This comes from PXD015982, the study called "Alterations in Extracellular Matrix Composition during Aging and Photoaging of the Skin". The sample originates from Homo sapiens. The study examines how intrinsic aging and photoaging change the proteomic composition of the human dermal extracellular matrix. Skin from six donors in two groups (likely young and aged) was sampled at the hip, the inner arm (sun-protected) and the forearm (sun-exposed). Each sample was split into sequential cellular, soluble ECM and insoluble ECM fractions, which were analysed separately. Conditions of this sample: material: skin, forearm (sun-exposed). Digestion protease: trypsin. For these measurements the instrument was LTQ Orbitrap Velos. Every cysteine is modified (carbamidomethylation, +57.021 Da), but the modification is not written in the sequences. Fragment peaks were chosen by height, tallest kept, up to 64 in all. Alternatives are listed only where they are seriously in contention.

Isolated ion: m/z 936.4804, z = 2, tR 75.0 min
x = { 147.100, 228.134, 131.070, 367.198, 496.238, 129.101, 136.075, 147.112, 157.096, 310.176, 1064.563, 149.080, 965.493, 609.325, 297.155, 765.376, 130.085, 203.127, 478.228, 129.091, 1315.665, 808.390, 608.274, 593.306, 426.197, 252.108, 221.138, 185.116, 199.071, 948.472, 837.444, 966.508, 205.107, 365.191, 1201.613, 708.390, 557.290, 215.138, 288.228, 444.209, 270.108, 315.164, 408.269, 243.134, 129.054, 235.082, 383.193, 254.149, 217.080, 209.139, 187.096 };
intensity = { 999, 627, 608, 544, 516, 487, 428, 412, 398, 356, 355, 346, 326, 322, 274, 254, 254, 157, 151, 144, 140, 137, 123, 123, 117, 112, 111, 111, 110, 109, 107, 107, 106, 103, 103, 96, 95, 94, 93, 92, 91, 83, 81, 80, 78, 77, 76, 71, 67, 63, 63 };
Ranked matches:
1. [Carbamyl]-LASELNHVQEVLEGYK (probable)
Mods: carbamylation on the N-terminus
Chemical formula: C82H130N22O28
Error: +2.0 ppm
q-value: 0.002
Neutral mass: 1870.946 Da
Interpreted peaks: y1 147.112 | y2 310.176 | y3 367.198 | y4 496.238 | y5 609.325 | y6 708.390 | y7 837.444 | y8 965.493 | y9 1064.563 | y10 1201.613 | y11 1315.665 | b1 157.096 | b2 228.134 | b3 315.164 | b4 444.209 | b5 557.290 | b7 808.390 | y1-NH3 130.085 | y4-H2O 478.228 | y8-NH3 948.472 | b3-H2O 297.155 | b4-H2O 426.197 | a1 129.101 | SE-H2O internal 199.071 | EL-CO internal 215.138 | SE internal 217.080 | EL internal 243.134 | NH internal 252.108 | LNH internal 365.191 | Y immonium 136.075